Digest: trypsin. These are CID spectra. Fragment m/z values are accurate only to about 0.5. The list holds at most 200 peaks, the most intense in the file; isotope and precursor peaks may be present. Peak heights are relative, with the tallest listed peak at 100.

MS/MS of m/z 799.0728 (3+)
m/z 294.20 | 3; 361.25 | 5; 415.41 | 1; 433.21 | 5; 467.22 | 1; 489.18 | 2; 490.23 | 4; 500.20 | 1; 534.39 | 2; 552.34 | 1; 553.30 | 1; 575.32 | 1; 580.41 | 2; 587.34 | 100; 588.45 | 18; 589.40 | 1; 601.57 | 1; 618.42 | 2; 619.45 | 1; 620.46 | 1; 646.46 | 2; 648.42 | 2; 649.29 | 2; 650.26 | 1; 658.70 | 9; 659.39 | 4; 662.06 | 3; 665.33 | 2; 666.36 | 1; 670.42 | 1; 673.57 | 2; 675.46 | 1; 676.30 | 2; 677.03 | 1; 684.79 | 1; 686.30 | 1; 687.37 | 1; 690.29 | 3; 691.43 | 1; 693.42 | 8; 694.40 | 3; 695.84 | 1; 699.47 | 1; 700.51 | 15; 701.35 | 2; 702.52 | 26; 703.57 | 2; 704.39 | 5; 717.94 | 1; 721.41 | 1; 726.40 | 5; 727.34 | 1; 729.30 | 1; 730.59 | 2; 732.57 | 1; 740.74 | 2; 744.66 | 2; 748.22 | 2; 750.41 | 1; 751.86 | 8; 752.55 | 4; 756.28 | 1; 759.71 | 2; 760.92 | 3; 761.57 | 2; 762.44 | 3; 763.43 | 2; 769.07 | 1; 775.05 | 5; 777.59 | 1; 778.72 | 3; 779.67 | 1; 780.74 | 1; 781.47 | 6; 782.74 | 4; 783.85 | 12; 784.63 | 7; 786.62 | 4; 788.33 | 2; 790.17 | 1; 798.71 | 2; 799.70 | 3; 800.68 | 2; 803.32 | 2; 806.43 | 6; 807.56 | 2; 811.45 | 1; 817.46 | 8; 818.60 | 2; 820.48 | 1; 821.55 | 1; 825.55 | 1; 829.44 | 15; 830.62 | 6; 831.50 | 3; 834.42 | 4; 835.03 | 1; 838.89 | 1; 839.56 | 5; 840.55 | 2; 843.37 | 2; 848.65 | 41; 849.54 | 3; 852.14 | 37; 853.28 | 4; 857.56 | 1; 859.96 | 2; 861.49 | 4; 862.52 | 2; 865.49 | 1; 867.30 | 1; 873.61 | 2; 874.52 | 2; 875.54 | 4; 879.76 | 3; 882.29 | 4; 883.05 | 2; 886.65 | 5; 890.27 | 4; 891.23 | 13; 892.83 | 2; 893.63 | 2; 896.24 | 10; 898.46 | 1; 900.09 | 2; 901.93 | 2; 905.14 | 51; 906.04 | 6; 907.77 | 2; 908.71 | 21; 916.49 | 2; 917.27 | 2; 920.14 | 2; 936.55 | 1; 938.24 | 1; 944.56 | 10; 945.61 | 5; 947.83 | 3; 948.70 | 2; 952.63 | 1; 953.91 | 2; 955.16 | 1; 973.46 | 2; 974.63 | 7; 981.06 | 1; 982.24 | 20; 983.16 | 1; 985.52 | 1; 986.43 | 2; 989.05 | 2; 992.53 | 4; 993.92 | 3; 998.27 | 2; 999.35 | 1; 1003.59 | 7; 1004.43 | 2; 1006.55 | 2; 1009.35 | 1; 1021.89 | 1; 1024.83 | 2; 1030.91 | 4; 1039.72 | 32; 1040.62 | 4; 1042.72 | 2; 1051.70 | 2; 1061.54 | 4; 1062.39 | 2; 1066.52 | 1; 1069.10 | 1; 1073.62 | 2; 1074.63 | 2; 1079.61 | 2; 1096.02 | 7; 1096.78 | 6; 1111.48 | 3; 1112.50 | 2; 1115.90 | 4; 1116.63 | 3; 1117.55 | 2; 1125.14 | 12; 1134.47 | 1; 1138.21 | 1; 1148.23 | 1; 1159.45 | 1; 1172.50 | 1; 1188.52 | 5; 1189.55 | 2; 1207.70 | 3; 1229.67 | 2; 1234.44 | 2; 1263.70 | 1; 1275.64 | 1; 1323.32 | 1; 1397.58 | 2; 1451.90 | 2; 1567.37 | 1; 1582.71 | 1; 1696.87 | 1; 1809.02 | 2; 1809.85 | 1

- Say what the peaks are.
  361.25 -> y3; 490.23 -> y4; 587.34 -> y5; 294.20 -> y5++; 700.51 -> y6; 829.44 -> y7; 944.56 -> y8; 1188.52 -> y10; 658.70 -> y11++; 702.52 -> y12++; 751.86 -> y13++; 852.14 -> y15++; 908.71 -> y16++; 982.24 -> y17++; 1039.72 -> y18++; 1096.02 -> y19++; 433.21 -> b4; 580.41 -> b5; 693.42 -> b6; 806.43 -> b7; 893.63 -> b8; 992.53 -> b9; 1207.70 -> b11; 662.06 -> b12++; 726.40 -> b13++; 783.85 -> b14++; 848.65 -> b15++; 905.14 -> b16++; 875.54 -> b8-H2O; 974.63 -> b9-H2O; 896.24 -> b16-H2O++; 588.45 -> y5 isotope; 694.40 -> b6 isotope; 701.35 -> y6 isotope; 807.56 -> b7 isotope; 830.62 -> y7 isotope; 945.61 -> y8 isotope; 1189.55 -> y10 isotope

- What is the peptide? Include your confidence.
  FGIDFILSVSKDEDELPESVR (0.99)

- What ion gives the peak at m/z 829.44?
  The ion observed at m/z 829.44 is y7. It represents the last 7 residues (ELPESVR), charge 1+.

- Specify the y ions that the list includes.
  y3, y4, y5, y6, y7, y8, y10, y11, y12, y13, y15, y16, y17, y18 and y19.

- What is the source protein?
  Twitching motility protein PilT (SAMN02745229_01087, A0A1M5WPM0, Butyrivibrio fibrisolvens), residues 112 to 132.

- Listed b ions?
  b4, b5, b6, b7, b8, b9, b11, b12, b13, b14, b15 and b16.